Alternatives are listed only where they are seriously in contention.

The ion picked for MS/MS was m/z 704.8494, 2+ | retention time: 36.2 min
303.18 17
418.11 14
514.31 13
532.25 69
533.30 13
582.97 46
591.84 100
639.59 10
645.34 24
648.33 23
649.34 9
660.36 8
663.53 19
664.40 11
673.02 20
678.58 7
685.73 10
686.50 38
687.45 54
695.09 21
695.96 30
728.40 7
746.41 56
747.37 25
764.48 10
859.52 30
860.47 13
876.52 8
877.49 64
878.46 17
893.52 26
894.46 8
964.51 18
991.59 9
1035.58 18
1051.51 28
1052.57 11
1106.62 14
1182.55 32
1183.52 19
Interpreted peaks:
303.18 y2
418.11 y3
532.25 y4
645.34 y5
746.41 y6
893.52 y7
964.51 y8
1051.51 y9
1182.55 y10
591.84 y10^2+
648.33 y11^2+
764.48 b7
877.49 b8
991.59 b9
1106.62 b10
514.31 y4-H2O
728.40 y6-H2O
876.52 y7-NH3
582.97 y10-H2O^2+
859.52 b8-H2O
695.96 precursor-H2O^2+
533.30 y4 isotope
747.37 y6 isotope
860.47 b8-H2O isotope
878.46 b8 isotope
894.46 y7 isotope
1052.57 y9 isotope
1183.52 y10 isotope
Possible sequences:
  IIMSAM[Oxidation]TINDQR (very high)
PTMs: oxidation on M6
Calculated mass: 1407.6850 Da
Explained intensity: 77%
Backbone bonds with an ion: 10 of 11
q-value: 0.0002
From protein: Basic amino acid ABC transporter substrate-binding protein (JK351_13415, A0A8T5C4B6)
Residues: 120-131
Species: Haloferax volcanii

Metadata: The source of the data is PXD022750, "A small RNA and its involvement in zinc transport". Organism: Haloferax volcanii. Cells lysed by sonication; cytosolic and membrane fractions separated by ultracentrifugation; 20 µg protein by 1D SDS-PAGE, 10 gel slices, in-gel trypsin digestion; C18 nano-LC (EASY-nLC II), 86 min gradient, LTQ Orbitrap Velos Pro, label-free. Sample conditions: strain: H66; genotype: wild type; material: cells; extract: cytosolic fraction; medium: Hv-Ca medium with uracil; time: exponential phase (OD650 0.6-0.74). Peptides were generated by digestion with trypsin. Fragmentation by CID; spectra measured on LTQ Orbitrap Velos. Fragment masses are of low resolution, good to about 0.5 m/z.